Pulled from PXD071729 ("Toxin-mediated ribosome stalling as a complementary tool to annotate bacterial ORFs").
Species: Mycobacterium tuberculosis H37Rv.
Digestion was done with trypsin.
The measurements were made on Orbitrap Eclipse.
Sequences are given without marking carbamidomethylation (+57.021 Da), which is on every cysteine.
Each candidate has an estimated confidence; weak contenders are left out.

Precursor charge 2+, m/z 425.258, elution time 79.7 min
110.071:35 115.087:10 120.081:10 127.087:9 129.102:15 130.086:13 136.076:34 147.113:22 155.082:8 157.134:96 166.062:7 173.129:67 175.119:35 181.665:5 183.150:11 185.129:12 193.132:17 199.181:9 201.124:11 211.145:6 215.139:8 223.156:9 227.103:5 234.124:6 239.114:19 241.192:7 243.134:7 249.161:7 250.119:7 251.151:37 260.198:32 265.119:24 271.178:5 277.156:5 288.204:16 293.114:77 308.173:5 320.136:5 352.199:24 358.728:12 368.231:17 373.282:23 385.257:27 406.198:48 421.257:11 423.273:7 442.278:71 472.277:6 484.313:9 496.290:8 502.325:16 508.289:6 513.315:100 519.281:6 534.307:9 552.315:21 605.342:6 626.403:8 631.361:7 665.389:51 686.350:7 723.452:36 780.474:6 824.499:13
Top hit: ALYELLK (confidence 0.99)
PTMs: none | Chemical formula: C41H68N8O11 | Monoisotopic mass: 848.5008 Da | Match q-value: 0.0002 | Protein: UPF0039 protein Rv2851c (Rv2851c, P9WFQ5) | Organism: Mycobacterium tuberculosis | Precursor neutral mass: 848.501 Da
Interpreted peaks:
| m/z | ion |
|---|---|
| 129.10 | y1-H2O+ |
| 130.09 | y1-NH3+ |
| 136.08 | imm Y |
| 147.11 | y1+ |
| 157.13 | a2+ |
| 185.13 | b2+ |
| 260.20 | y2+ |
| 373.28 | y3+ |
| 406.20 | int(LYE) |
| 484.31 | y4-H2O+ |
| 502.33 | y4+ |
| 519.28 | int(LYEL) |
| 665.39 | y5+ |
Likely interfering peptide: SLLHTPLAGPLR, charge 3, m/z 425.59; its peaks: y1+ 175.12, b2+ 201.12, y2+ 288.20, y3+ 385.26, y4+ 442.28, y5+ 513.32, b5+ 552.32, y6+ 626.40, y7+ 723.45, y8+ 824.50